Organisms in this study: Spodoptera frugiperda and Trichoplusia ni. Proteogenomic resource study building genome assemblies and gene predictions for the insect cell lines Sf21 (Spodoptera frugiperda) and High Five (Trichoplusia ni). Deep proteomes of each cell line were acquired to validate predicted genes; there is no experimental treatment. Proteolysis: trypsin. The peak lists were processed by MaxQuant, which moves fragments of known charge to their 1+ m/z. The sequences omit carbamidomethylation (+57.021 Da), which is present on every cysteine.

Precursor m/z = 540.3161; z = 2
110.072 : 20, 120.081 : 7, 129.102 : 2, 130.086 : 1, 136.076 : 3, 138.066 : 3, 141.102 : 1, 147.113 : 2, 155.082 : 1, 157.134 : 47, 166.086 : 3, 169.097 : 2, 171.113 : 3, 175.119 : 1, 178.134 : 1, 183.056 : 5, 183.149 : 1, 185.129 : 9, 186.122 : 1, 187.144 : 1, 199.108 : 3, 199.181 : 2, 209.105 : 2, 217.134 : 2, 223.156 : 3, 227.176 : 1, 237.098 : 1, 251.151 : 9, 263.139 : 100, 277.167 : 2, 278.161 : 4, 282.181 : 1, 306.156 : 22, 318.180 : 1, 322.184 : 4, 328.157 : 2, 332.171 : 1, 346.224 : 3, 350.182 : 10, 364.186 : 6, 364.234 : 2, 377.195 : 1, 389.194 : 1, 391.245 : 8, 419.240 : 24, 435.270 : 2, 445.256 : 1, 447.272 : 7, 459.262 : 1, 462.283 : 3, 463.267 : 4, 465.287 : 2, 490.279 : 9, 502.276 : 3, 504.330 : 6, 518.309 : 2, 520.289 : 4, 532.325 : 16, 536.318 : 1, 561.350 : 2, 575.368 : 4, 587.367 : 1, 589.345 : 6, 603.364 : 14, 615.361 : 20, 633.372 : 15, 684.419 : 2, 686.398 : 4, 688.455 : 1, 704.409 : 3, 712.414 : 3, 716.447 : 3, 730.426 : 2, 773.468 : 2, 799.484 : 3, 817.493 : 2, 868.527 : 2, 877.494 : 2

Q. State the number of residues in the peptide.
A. A total of 10 residues.

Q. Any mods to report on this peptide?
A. No.

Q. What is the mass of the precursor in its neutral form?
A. 1078.618 Da, the result of (m/z minus 1.00728) times 2.

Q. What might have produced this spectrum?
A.
* ALPAHLLTPF (prob. 95%)

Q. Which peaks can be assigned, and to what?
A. 263.139 (y2); 157.134 (a2); 419.240 (LPAH internal); 306.156 (PAH internal); 110.072 (imm(H)); 532.325 (PAHLL internal); 633.372 (PAHLLT internal); 603.364 (b6); 185.129 (b2); 490.279 (b5); 251.151 (HL internal); 120.081 (imm(F)); 364.186 (y3); 575.368 (a6); 199.108 (TP internal); 716.447 (b7); 462.283 (a5); 171.113 (TP-CO internal); 223.156 (HL-CO internal); 799.484 (b8-H2O); 166.086 (y1); 199.181 (LL-CO internal); 877.494 (y8-H2O); 364.234 (HLL internal); 209.105 (AH internal); 169.097 (PA internal); 817.493 (b8); 435.270 (AHLL internal); 141.102 (PA-CO internal); 282.181 (b3); 227.176 (LL internal); 688.455 (a7); 459.262 (y4-H2O)

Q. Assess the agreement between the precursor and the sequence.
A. The m/z calculates to 540.3160, so the error is +0.1 ppm.